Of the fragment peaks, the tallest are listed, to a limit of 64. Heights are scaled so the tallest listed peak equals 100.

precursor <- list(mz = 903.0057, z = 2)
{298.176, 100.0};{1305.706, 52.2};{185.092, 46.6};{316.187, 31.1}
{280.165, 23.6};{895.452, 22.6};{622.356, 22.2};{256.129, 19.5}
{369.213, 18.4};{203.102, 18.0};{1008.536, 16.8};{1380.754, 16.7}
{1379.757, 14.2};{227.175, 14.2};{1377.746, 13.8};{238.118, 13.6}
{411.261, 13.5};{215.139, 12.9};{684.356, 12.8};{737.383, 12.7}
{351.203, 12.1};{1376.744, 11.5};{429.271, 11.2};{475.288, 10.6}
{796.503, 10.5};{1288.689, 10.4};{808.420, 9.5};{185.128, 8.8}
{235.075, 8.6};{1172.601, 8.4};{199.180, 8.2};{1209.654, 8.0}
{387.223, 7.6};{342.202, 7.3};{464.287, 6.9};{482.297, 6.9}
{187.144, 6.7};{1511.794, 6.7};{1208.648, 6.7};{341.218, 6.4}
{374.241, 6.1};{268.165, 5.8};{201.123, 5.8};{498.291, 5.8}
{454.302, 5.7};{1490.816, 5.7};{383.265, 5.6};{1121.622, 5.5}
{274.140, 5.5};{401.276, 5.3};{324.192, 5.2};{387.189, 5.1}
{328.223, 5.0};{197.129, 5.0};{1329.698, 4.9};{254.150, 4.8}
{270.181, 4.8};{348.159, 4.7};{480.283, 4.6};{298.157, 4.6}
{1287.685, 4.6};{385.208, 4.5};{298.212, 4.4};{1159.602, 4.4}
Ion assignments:
374.241  y(3)
475.288  y(4)
622.356  y(5)
737.383  y(6)
808.420  y(7)
895.452  y(8)
1008.536  y(9)
1121.622  y(10)
1208.648  y(11)
1305.706  y(12)
1376.744  y(13)
203.102  b(2)
316.187  b(3)
429.271  b(4)
1287.685  y(12)-H2O
1288.689  y(12)-NH3
185.092  b(2)-H2O
298.176  b(3)-H2O
411.261  b(4)-H2O
482.297  b(5)-H2O
401.276  a(4)
185.128  int LA
187.144  int TL-CO
197.129  int TL-H2O
199.180  int LL-CO
201.123  int SI
215.139  int TL
227.175  int LL
238.118  int APS-H2O
256.129  int APS
298.212  int LLA
328.223  int TLL
369.213  int LAPS
387.189  int LSAD
498.291  int PSILS
1209.654  y(11) isotope
1377.746  y(13) isotope
Candidate peptides:
- TTLLAPSILSADFTNLK (very high, 99%)
Chemical formula: C82H137N19O26
Mass error: -0.8 ppm
Bond coverage: 13 of 16
Precursor neutral mass: 1803.997 Da
Residues whose order the peaks leave open: N15-K17

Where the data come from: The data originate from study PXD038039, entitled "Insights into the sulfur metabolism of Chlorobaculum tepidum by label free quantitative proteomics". Organism of origin: Chlorobaculum tepidum TLS. Experimental condition: material: whole cell lysate; time: 40 hours post incubation. Digested with trypsin. Ion dissociation was performed by HCD.